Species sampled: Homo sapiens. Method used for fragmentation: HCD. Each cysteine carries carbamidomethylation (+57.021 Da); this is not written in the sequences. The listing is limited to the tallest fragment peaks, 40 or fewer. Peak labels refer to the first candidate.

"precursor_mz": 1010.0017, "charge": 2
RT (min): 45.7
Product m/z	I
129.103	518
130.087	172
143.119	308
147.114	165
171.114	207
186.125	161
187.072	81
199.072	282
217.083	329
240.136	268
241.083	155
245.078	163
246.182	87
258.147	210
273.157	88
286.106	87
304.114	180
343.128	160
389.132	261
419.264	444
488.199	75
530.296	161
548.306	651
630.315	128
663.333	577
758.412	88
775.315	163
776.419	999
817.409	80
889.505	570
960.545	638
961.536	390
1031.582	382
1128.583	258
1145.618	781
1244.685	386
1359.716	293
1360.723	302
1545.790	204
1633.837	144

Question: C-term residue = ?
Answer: That is lysine (K).

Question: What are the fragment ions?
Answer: y1 147.114 | y4 419.264 | y5 548.306 | y6 663.333 | y7 776.419 | y8 889.505 | y9 960.545 | y10 1031.582 | y11 1145.618 | y12 1244.685 | y13 1359.716 | y15 1545.790 | b2 171.114 | b3 258.147 | b8 775.315 | y1-18 129.103 | y1-17 130.087 | y5-18 530.296 | y7-18 758.412 | y11-17 1128.583 | b3-18 240.136 | a2 143.119 | int GK 186.125 | int GE 187.072 | int SE-18 199.072 | int SE 217.083 | int ED 245.078 | int SGK 273.157 | int SES-18 286.106 | int SES 304.114 | int SGED 389.132 | y13 isotope 1360.723

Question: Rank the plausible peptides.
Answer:
  GLSESGEDVNAAILDESGKK - 0.99

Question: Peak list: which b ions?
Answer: b2, b3 and b8.

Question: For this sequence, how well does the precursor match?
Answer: Expected m/z 1009.9975; deviation +4.2 ppm.

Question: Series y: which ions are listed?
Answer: y1, y4, y5, y6, y7, y8, y9, y10, y11, y12, y13 and y15.

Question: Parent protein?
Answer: Protein disulfide-isomerase A4 (PDIA4, P13667), residues 466 to 485.